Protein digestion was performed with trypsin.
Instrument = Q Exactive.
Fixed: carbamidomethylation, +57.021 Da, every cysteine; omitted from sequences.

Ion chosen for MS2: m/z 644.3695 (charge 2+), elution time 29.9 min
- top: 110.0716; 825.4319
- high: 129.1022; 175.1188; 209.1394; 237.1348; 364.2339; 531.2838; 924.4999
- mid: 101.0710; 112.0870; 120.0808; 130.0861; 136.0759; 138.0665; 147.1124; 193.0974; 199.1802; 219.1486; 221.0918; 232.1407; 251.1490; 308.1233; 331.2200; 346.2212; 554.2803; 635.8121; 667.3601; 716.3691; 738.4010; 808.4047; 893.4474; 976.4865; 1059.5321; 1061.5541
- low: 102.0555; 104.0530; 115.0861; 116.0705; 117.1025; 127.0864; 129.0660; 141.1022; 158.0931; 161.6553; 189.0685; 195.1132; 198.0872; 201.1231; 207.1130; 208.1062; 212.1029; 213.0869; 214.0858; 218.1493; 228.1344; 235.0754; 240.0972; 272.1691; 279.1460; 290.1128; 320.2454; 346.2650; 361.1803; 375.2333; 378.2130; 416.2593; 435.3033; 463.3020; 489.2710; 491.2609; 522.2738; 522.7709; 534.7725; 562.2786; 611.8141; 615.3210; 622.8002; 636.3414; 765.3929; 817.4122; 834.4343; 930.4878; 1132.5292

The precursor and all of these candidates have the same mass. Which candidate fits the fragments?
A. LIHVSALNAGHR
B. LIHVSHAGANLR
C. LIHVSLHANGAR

Candidate A. The number of matched b and y ions is 10 for A, 8 for B and 8 for C.

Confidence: very strong, 99%
Fragment ions: y1+ +R at 175.1188 | y5+ at 554.2803 | y6+ +L at 667.3601 | y7+ +A at 738.4010 | y8+ +S at 825.4319 | y9+ +V at 924.4999 | y10+ +H at 1061.5541 | y10++ at 531.2838 | b3+ +LIH at 364.2339 | b4+ +V at 463.3020 | y1-NH3+ at 158.0931 | y8-NH3+ at 808.4047 | y10-H2O++ at 522.2738 | y10-NH3++ at 522.7709 | b3-H2O+ at 346.2212 | a2+ at 199.1802 | internal-AG-CO at 101.0710 | internal-AG at 129.0660 | internal-HV-CO at 209.1394 | internal-LN at 228.1344 | internal-HV at 237.1348 | internal-IH at 251.1490 | imm(H) at 110.0716 | imm(R-NH3) at 112.0870